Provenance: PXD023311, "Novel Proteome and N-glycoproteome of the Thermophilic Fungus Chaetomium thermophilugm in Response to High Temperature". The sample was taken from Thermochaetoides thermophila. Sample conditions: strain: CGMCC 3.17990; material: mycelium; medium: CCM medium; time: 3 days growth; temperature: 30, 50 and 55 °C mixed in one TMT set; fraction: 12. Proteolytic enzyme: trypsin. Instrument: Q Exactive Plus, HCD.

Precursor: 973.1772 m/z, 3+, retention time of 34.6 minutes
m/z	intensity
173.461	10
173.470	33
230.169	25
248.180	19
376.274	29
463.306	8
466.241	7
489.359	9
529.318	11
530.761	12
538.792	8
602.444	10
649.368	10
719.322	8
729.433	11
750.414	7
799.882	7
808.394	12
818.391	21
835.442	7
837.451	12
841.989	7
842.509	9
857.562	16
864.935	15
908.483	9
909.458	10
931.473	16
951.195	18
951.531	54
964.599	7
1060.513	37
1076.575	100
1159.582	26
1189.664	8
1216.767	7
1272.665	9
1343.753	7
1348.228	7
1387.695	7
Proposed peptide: [TMT6plex]-VC[Carbamidomethyl]N[Deamidated]DVLEVLDNNLIPAASTGESK[TMT6plex] (confidence 0.95)
PTMs: a TMT 6/10/11-plex tag on the N-terminus, carbamidomethylation on C2, deamidation on N3 and a TMT 6/10/11-plex tag on K23; Mass error: -2.0 ppm; Bond coverage: 15 of 22; Protein: 14-3-3 domain-containing protein (CTHT_0054160, G0SBN0)
Peak labels: 230.169 -> intact tag; 376.274 -> y1; 463.306 -> y2; 538.792 -> y9²⁺; 649.368 -> y4; 719.322 -> b4; 750.414 -> y5; 818.391 -> b5; 837.451 -> y6; 908.483 -> y7; 931.473 -> b6; 1060.513 -> b7; 1076.575 -> y9; 1159.582 -> b8; 1189.664 -> y10; 1272.665 -> b9; 1387.695 -> b10